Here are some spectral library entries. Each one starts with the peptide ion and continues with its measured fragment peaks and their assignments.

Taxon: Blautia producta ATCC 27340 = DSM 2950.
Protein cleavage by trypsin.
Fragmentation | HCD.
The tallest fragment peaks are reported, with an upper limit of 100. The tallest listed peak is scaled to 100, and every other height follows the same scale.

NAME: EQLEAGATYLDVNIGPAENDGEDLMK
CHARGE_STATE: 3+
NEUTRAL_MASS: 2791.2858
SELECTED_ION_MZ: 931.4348
102.054;4.1 a1
120.080;10.4
127.085;5.4 GP-28 internal
129.064;6.6 AG internal
129.101;5.5 y1-18
130.085;5.6 y1-17
136.074;19.3 Y immonium
141.730;4.4
147.075;3.8
147.111;10.8 y1
155.080;7.0 GP internal
169.096;5.3 PA internal
187.106;5.0 DV-28 internal
193.095;10.2
200.137;7.3 NI-28 internal
214.117;5.7 VN internal
215.101;4.7 DV internal
221.090;9.3
226.117;5.8 GPA internal
228.132;6.7 NI internal
229.116;4.6 LD internal
230.111;12.8 a2
231.095;4.3
240.096;17.7 b2-18
243.131;10.2 LE internal
258.106;16.0 b2
278.112;16.8
278.151;7.1 y2
298.137;4.3 PAE internal
314.168;6.8 LEA internal
325.184;8.1
329.143;8.1 DVN internal
351.199;9.1
353.178;18.3 b3-18
355.157;4.0 GPAE internal
371.189;7.5 b3
391.236;4.4 y3
392.178;7.7 YLD internal
397.182;11.1
412.181;3.8 PAEN internal
425.175;6.8
442.226;7.0 QLEA internal
473.213;5.4
482.220;14.4 b4-18
493.227;8.1 TYLD internal
500.229;4.5 b4
506.260;9.9 y4
507.256;4.2
510.267;5.3
523.247;10.0
553.258;9.2 b5-18
571.270;7.5 b5
605.283;4.1
609.763;26.6 y11^2
621.287;5.3
628.289;3.8 b6
638.273;27.8 y12^2
681.313;6.7 b7-18
688.322;4.7
692.321;31.4 y6
699.326;11.5 b7
706.336;4.4
764.352;4.4
782.361;11.6 b8-18
800.370;12.7 b8
807.347;10.7 y7
819.411;4.6
822.388;3.9
828.287;7.0
885.305;4.8
909.421;8.2
921.389;20.3 y8
927.415;6.7
945.425;10.5 b9-18
947.464;4.7
963.435;10.7 b9
1032.422;4.4 y9-18
1050.431;18.9 y9
1058.507;4.9 b10-18
1072.476;5.0
1076.521;5.9 b10
1078.474;7.5
1120.499;8.5
1121.470;15.8 y10
1128.998;11.9
1185.536;6.6
1191.557;18.2
1192.590;21.7
1201.513;3.8
1209.539;7.2
1218.520;58.9 y11
1257.538;6.6 y12-18
1258.519;8.1 y12-17
1275.540;100.0 y12
1290.603;4.4 b12
1293.652;6.3
1388.620;10.7 y13
1404.666;4.1 b13
1455.678;5.7
1502.662;9.5 y14
Confidence in the match: 99%

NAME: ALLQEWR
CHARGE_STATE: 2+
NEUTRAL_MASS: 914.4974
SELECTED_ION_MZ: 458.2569
101.071;2.1 Q immonium
102.055;3.0 E immonium
110.071;2.1
110.917;1.2
120.080;4.8
122.059;1.6
129.102;3.4
130.065;1.4
130.086;1.4
131.117;4.5
136.075;3.3
147.077;1.3
147.112;2.4
156.076;1.3
157.133;69.0 a2
157.144;1.2
158.092;4.7 y1-17
159.003;1.2
159.091;4.7 W immonium
173.129;1.2
175.118;14.0 y1
183.148;1.6
184.169;2.6
185.128;32.0 b2
185.164;2.7
187.107;1.7
197.128;1.3
199.180;7.2 LL-28 internal
201.121;3.1
213.087;1.5
225.123;2.2
227.174;3.4 LL internal
231.095;1.9
234.175;1.5
241.081;1.8
242.149;8.7 LQ internal
258.143;1.6
263.139;1.6
275.170;2.4
298.211;2.3 b3
300.646;1.8 y4-18^2
344.171;5.9 y2-17
357.681;2.2 y5-17^2
358.219;2.7
359.190;1.7
360.192;2.2
361.197;30.6 y2
366.193;3.2 y5^2
371.190;2.6 LQE internal
472.228;3.1 y3-18
473.216;1.6 y3-17
490.240;26.6 y3
543.875;1.3
555.501;1.5
583.260;1.7
600.285;7.1 y4-18
601.272;17.9 y4-17
618.193;2.0
618.297;64.4 y4
618.372;1.2
696.342;1.8
703.389;2.5
714.352;3.6 y5-17
731.380;100.0 y5
731.515;2.6
844.462;4.4 y6
Confidence in the match: 99%

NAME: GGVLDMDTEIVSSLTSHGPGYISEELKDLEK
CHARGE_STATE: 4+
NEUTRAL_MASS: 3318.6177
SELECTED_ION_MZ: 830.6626
102.055;7.8 E immonium
104.052;10.6 M immonium
116.070;6.1
120.065;5.3
129.101;9.2 y1-18
133.060;6.0
147.076;5.3
147.112;8.3 y1
169.096;10.2
171.075;7.6
183.112;5.7 SL-18 internal
185.164;9.9 VL-28 internal
186.122;23.5 a3
199.070;8.0 DT-18 internal
201.122;14.6 SL internal
203.101;6.3 TE-28 internal
213.085;8.4 TE-18 internal
213.158;6.1 VL internal
214.117;100.0 b3
215.138;7.6 LT internal
217.081;11.1 DT internal
219.078;22.1 DM-28 internal
229.116;20.0 LD internal
229.153;5.8
230.112;35.4
231.096;33.7 TE internal
243.132;5.2 EI internal
244.128;11.2 KD internal
245.111;6.6
247.073;15.6 DM internal
299.206;15.7 a4
314.169;6.1
327.201;12.9 b4
328.112;13.8 DTE-18 internal
329.143;9.9
329.182;5.3
342.123;7.1
344.178;12.4 TEI internal
346.122;22.5 DTE internal
348.121;7.3 MDT internal
362.100;10.8 DMD internal
370.115;11.0
389.237;12.6 y3
397.205;6.3
424.216;5.9 b5-18
442.225;12.3 b5
445.136;5.7
459.207;15.0 DTEI internal
463.146;10.1 DMDT internal
475.182;7.8 LDMD internal
477.158;9.6
484.159;5.8
504.264;12.2 y4
555.195;5.3
574.168;12.9
592.185;18.4
632.357;8.6 y5
670.305;6.9
687.261;7.7
705.272;18.2
712.355;5.5 y12^2
730.692;5.8 y20^3
745.437;7.7 y6
763.719;8.3 y21^3
789.402;12.5 y14^2
801.409;7.6 y22^3
804.043;8.9
804.345;8.6
857.931;16.3 y15^2
874.476;7.1 y7
878.111;7.4 y24^3
901.443;16.5 y16^2
902.426;6.5
910.776;6.2
916.449;5.8 y25^3
951.964;16.7 y17^2
960.478;10.9
1008.518;13.7 y18^2
1013.466;6.0 b10-18
1031.473;7.6 b10
1036.501;8.2
1052.028;32.8 y19^2
1072.523;8.4
1086.536;12.9 y20-18^2
1087.519;5.9
1090.560;22.7 y9
1095.544;94.0 y20^2
1136.069;10.6 y21-18^2
1136.591;9.8
1145.075;94.0 y21^2
1201.620;48.5 y22^2
1257.125;5.5 y23-18^2
1258.125;5.5
1266.152;21.0 y23^2
1316.673;16.9 y24^2
1374.189;14.2 y25^2
1374.674;26.4
1520.761;10.3 y13
1521.746;7.0
1577.790;14.8 y14
Confidence in the match: 99%

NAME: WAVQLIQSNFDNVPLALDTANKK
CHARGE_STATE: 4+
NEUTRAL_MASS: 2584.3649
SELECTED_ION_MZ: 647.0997
101.071;14.5 Q immonium
102.054;4.8
116.070;3.8
118.959;4.7
119.070;2.6
120.065;3.3
120.080;17.9 F immonium
129.101;4.5 y1-18
130.049;3.3
130.064;4.6
132.080;2.8
147.112;4.2 y1
158.095;2.7
159.091;10.5 W immonium
180.100;3.9
183.148;8.6 PL-28 internal
186.123;9.5 NV-28 internal
199.070;2.4
199.179;3.0
201.122;3.0
202.080;5.3 SN internal
211.143;4.4 PL internal
213.085;2.3
214.117;3.2 NV internal
216.097;2.9 QS internal
228.133;6.9 VQ internal
230.076;10.0 DN internal
230.111;5.8
230.128;5.2 a2
231.096;3.8
234.122;2.5
241.096;3.5
242.149;8.3 QL internal
258.122;13.6 b2
275.205;2.4 y2
282.179;5.9 PLA internal
299.171;6.5 AVQ internal
300.170;4.5
329.143;2.8 DNV internal
341.216;4.7 VQL internal
342.214;4.3
355.231;3.8 QLI internal
357.188;6.6 b3
371.205;4.3
377.142;10.8 NFD internal
389.248;3.0 y3
397.206;2.7
412.253;10.4 AVQL internal
448.217;4.2
460.180;2.7
460.285;4.3 y4
468.220;5.1 b4-17
470.274;2.5
476.212;2.5 FDNV internal
482.234;4.8
485.246;13.1 b4
491.187;2.4 NFDN internal
499.262;6.8
510.284;4.9
525.332;3.3
535.810;32.7 y10^2
553.314;4.9
561.190;2.5
561.331;10.7 y5
570.338;8.7 a5
574.223;3.0
581.307;9.1 b5-17
590.247;2.5
598.331;28.7 b5
612.342;2.4
642.368;3.3 y12^2
643.230;2.5
660.260;6.1
666.388;2.8
676.358;12.7 y6
677.281;4.0
689.251;3.4
699.877;7.9 y13^2
711.413;10.1 b6
771.293;2.8
773.415;3.6 y14^2
778.400;3.6
787.325;2.5
788.318;6.6
789.440;11.2 y7
839.468;2.4 b7
860.478;20.8 y8
873.955;5.3 y16^2
874.445;3.3
920.455;3.2
924.505;6.2
929.464;5.1 y17-17^2
973.558;7.0 y9
1052.598;3.3 y10-18
1053.592;6.4 y10-17
1070.613;100.0 y10
1169.674;4.2 y11
1283.709;4.1
1398.723;2.4
1399.733;2.5
Confidence in the match: 99%